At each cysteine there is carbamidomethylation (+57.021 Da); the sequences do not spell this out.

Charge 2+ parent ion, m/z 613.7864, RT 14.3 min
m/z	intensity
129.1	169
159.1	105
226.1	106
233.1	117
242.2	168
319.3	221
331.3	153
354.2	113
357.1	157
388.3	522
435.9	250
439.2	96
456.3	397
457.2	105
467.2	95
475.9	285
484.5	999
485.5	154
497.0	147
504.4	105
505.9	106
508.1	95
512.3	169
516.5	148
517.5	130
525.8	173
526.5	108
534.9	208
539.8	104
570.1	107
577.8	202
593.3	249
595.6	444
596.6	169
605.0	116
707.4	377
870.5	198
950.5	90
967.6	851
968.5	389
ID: ASTPYNHHGSR
Match probability: 0.99
Lower-ranked matches: none close
Monoisotopic mass: 1225.5588 Da; Precursor error: -0.5 ppm; Matched intensity: 57%; Cleavages seen: 7 of 10; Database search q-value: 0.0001; Source protein: Cleavage and polyadenylation specificity factor subunit 7 (Cpsf7, Q8BTV2); Protein positions: 313-323; Taxon: Mus musculus
Explained peaks: y8²⁺ 484.5; y8 967.6; y4 456.3; y8 13C 968.5; y6 707.4; y7²⁺ 435.9; y5 593.3; y3 319.3; y9²⁺ 534.9; y7 870.5; b3-H2O 242.2; b4 357.1; precursor-H2O²⁺ 605.0; y6²⁺ 354.2; y4 13C 457.2; b2 159.1; y4-NH3 439.2; y8-NH3 950.5

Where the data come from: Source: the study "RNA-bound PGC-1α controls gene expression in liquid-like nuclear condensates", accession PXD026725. Sample origin: Mus musculus. For digestion, trypsin was used. Fragment tolerance: 0.5 m/z.